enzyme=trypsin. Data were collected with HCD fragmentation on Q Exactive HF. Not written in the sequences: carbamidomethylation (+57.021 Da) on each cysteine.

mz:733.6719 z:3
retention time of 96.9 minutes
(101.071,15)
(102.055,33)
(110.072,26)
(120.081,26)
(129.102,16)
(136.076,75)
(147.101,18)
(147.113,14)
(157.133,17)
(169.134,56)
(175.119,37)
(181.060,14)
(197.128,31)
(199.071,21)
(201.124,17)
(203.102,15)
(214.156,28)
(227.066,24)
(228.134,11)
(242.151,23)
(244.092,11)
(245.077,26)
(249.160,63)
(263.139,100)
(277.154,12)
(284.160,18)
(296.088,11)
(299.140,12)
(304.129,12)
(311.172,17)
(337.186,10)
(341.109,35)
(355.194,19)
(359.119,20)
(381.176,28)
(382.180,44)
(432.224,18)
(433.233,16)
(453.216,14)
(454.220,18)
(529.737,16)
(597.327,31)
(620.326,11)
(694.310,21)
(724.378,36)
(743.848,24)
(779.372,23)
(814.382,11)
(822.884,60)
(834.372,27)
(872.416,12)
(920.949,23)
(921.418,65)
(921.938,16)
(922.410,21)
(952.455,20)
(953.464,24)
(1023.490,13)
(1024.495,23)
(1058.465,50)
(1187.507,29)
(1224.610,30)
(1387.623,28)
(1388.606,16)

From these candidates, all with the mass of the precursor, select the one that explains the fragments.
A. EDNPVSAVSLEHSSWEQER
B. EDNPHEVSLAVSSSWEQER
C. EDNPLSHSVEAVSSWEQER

Answer: A
Count of matched b and y ions: 15 for A, 8 for B and 8 for C.

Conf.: 99%
Interpreted peaks: 101.071 is Q immonium | 102.055 is a1 | 110.072 is H immonium | 175.119 is y1 | 227.066 is b2-H2O | 245.077 is b2 | 284.160 is PVS internal | 311.172 is NPV internal | 341.109 is b3-H2O | 359.119 is b3 | 432.224 is y3 | 529.737 is y8++ | 694.310 is y11++ | 743.848 is y12++ | 779.372 is y13++ | 822.884 is y14++ | 834.372 is y6 | 872.416 is y15++ | 920.949 is y16++ | 1058.465 is y8 | 1187.507 is y9 | 1387.623 is y11